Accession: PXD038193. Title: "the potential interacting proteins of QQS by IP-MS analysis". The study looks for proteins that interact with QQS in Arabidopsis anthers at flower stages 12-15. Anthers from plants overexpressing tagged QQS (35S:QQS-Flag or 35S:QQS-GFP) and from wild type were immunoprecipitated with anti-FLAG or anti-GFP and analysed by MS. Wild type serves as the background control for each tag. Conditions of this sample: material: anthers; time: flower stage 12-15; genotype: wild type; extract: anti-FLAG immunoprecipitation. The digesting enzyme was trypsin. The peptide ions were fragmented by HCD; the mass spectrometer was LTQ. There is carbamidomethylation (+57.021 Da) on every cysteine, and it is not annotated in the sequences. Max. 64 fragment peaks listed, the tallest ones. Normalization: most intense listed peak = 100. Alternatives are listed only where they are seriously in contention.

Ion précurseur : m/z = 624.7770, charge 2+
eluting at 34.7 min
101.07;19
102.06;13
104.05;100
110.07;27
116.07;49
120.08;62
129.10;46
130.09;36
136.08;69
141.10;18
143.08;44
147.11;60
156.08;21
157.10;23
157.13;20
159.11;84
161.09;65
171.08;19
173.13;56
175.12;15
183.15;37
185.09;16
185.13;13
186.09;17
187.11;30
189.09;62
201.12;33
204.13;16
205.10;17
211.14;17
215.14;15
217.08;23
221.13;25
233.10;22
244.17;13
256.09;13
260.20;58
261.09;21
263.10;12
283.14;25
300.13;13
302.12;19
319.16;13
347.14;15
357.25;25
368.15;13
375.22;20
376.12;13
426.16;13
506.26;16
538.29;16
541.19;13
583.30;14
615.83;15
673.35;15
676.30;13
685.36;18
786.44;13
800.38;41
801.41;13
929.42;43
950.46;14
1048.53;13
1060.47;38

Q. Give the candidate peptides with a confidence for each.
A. STMEDFYDIK [0.99]

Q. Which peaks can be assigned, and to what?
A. 147.11 y1 +K, 260.20 y2 +I, 375.22 y3 +D, 538.29 y4 +Y, 685.36 y5 +F, 800.38 y6 +D, 929.42 y7 +E, 1060.47 y8 +M, 189.09 b2 +ST, 129.10 y1-H2O, 130.09 y1-NH3, 171.08 b2-H2O, 302.12 b3-H2O, 161.09 a2, 205.10 internal TM-CO, 233.10 internal TM, 261.09 internal ME, 263.10 internal DF, 376.12 internal MED, 426.16 internal DFY, 541.19 internal DFYD, 102.06 imm(E), 104.05 imm(M), 120.08 imm(F), 136.08 imm(Y)

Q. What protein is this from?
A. Probable protein phosphatase 2C 76 (At5g53140, Q94AT1), residues 112 to 121 (shared; other genes: 1).